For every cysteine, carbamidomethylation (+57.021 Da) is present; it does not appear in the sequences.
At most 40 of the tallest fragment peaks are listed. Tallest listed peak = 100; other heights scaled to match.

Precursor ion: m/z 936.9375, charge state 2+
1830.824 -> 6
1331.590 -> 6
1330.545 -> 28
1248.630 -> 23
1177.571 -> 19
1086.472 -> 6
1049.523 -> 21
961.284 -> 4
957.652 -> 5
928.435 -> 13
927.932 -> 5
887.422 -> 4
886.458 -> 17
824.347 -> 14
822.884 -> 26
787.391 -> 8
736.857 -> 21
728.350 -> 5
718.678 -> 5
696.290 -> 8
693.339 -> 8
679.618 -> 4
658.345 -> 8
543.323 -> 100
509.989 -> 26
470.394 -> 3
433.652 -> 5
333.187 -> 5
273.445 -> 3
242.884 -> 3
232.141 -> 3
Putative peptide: VEGN(deam)SHAQYVEDPITGR
Probability correct: 99%
Alternatives: none
Modifications: deamidation on N4 | Precursor mass error: -2.4 ppm | Intensity explained: 82% | Cleavages seen: 12 of 16 | From protein: Tumor protein 63 (TP63, Q9H3D4) | Residues: 267-283 | Stretches of unproven order: V1-E2, G3-N4, P13-I14, G16-R17
Peak annotations: y2 (232.14) | y3 (333.19) | y5 (543.32) | y6 (658.35) | y7 (787.39) | y8 (886.46) | y9 (1049.52) | y10 (1177.57) | y11 (1248.63) | y12^2 (693.34) | y13^2 (736.86) | y15^2 (822.88) | b7 (696.29) | b8 (824.35) | b10 (1086.47) | b12 (1330.55) | y13-17^2 (728.35) | prec-18^2 (927.93) | prec-17^2 (928.44)

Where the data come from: The sample was prepared from Homo sapiens. The digest was prepared with trypsin. Peptides were fragmented with HCD.